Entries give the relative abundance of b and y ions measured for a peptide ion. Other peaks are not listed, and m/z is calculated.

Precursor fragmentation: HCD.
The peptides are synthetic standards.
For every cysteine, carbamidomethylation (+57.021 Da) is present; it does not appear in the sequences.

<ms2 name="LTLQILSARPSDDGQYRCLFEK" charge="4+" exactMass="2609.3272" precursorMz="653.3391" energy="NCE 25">
<productMz>147.113 215.139 456.282 569.366 600.795 614.625 643.635 658.309 681.330 705.883 719.025 761.711 799.406 833.088 1078.034</productMz>
<y>46 259 62 39 41 22 123 49 425 36 403 617 999 397 27</y>
<assignment>"y1+" "b2+" "b4+" "b5+" "y9++" "y15+++" "y16+++" "y10++" "y17+++" "b13++" "y18+++" "y19+++" "y20+++" "y21+++" "y18++"</assignment>
</ms2>

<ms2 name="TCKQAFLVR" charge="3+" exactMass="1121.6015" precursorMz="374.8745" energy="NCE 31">
<productMz>175.119 194.139 262.086 274.187 295.142 387.271 390.181 425.218 431.269 511.284 518.239 534.340 589.276 605.377 733.436 861.531</productMz>
<y>558 14 125 515 16 999 59 12 37 35 89 487 71 338 372 12</y>
<assignment>"y1+" "y3++" "b2+" "y2+" "b5++" "y3+" "b3+" "b7++" "y7++" "y8++" "b4+" "y4+" "b5+" "y5+" "y6+" "y7+"</assignment>
</ms2>

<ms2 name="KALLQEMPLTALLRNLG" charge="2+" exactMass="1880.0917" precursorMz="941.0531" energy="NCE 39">
<productMz>189.123 200.139 313.223 426.307 459.267 554.366 572.352 683.409 685.436 756.473 814.449 857.520 970.604 1067.657 1198.698 1309.755 1327.740 1455.799 1568.883</productMz>
<y>12 166 317 173 75 44 91 64 92 119 65 139 60 999 339 27 220 119 34</y>
<assignment>"y2+" "b2+" "b3+" "b4+" "y4+" "b5+" "y5+" "b6+" "y6+" "y7+" "b7+" "y8+" "y9+" "y10+" "y11+" "b12+" "y12+" "y13+" "y14+"</assignment>
</ms2>

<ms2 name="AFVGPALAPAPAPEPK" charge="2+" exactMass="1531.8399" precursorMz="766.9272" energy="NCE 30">
<productMz>147.113 219.113 244.166 318.181 375.203 403.724 470.261 472.255 541.298 543.293 579.830 608.340 638.351 656.377 709.388 727.414 806.441 877.478 990.562 992.556 1061.599 1158.652 1160.646 1215.673 1314.742</productMz>
<y>106 419 186 71 76 16 210 14 26 59 78 13 368 66 66 39 999 486 145 23 46 185 40 178 28</y>
<assignment>"y1+" "b2+" "y2+" "b3+" "b4+" "y8++" "y4+" "b5+" "y5+" "b6+" "y12++" "y13++" "y6+" "b7+" "y7+" "b8+" "y8+" "y9+" "y10+" "b11+" "y11+" "y12+" "b13+" "y13+" "y14+"</assignment>
</ms2>

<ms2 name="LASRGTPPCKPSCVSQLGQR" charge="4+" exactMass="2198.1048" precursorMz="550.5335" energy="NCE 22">
<productMz>175.119 185.128 237.145 293.669 301.174 303.178 342.195 344.690 360.199 390.722 394.225 428.262 470.737 471.564 473.283 504.587 506.250 533.597 534.785 538.601 566.282 572.284 576.284 586.331 601.342 613.978 626.827 630.330 632.985 672.335 688.374 696.014 706.842 710.345 756.377 758.872 787.442 799.893 807.398 863.922 940.467</productMz>
<y>41 58 110 73 85 44 118 179 999 27 25 9 21 271 739 182 7 460 28 272 19 14 107 390 444 108 12 7 6 150 374 109 466 35 303 141 24 110 59 310 14</y>
<assignment>"y1+" "b2+" "y4++" "b6++" "y5++" "y2+" "b7++" "y6++" "y3+" "b8++" "y7++" "b4+" "b9++" "b13+++" "y4+" "b14+++" "y13+++" "b15+++" "b10++" "y14+++" "y10++" "y15+++" "b16+++" "b6+" "y5+" "b17+++" "b12++" "y11++" "b18+++" "y18+++" "y6+" "y19+++" "b13++" "y12++" "b14++" "y13++" "y7+" "b15++" "y14++" "b16++" "b9+"</assignment>
</ms2>

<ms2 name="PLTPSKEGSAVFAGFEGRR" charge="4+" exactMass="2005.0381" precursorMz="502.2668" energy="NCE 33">
<productMz>130.085 175.119 194.624 211.144 312.192 361.191 396.709 470.243 496.277 504.264 519.778 533.274 555.296 565.625 598.812 599.308 627.323 637.002 691.844 755.892 799.408 847.934</productMz>
<y>85 144 41 502 236 73 126 508 46 187 292 113 221 999 202 800 852 48 747 226 426 308</y>
<assignment>"y3+++" "y1+" "y3++" "b2+" "b3+" "y6++" "y7++" "y8++" "b5+" "y14+++" "y9++" "y15+++" "y10++" "y16+++" "y11++" "y17+++" "y12++" "y18+++" "y13++" "y14++" "y15++" "y16++"</assignment>
</ms2>

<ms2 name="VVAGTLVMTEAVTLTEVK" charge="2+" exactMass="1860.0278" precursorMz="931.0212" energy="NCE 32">
<productMz>147.113 199.144 476.271 541.334 589.356 690.403 860.509 989.551 1090.599 1221.640 1320.708 1433.792</productMz>
<y>261 287 148 325 103 337 264 140 591 999 747 237</y>
<assignment>"y1+" "b2+" "y4+" "b6+" "y5+" "y6+" "y8+" "y9+" "y10+" "y11+" "y12+" "y13+"</assignment>
</ms2>

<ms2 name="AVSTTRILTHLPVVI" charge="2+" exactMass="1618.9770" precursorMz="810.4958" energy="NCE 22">
<productMz>231.170 427.292 540.376 540.812 597.354 645.880 677.434 681.927 695.414 725.443 729.425 744.948 778.482 842.509 891.566 943.557 1080.616 1193.700</productMz>
<y>64 695 104 117 283 75 54 40 596 34 17 999 57 80 21 59 111 567</y>
<assignment>"y2+" "y4+" "y5+" "b10++" "b11++" "b12++" "y6+" "y12++" "b13++" "y13++" "b7+" "b14++" "y7+" "b8+" "y8+" "b9+" "b10+" "b11+"</assignment>
</ms2>

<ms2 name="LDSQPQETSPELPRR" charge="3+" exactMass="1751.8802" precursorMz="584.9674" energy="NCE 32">
<productMz>175.119 229.118 271.182 316.150 384.230 427.746 428.273 444.209 478.270 541.357 542.791 606.820 655.347 719.376 762.892 767.452 798.363 820.405 854.484 955.532 1084.575</productMz>
<y>29 125 13 22 19 13 14 16 54 21 54 57 999 17 187 13 4 127 5 9 5</y>
<assignment>"y1+" "b2+" "y4++" "b3+" "y6++" "y7++" "y3+" "b4+" "y8++" "y4+" "y9++" "y10++" "y11++" "y12++" "y13++" "y6+" "b7+" "y14++" "y7+" "y8+" "y9+"</assignment>
</ms2>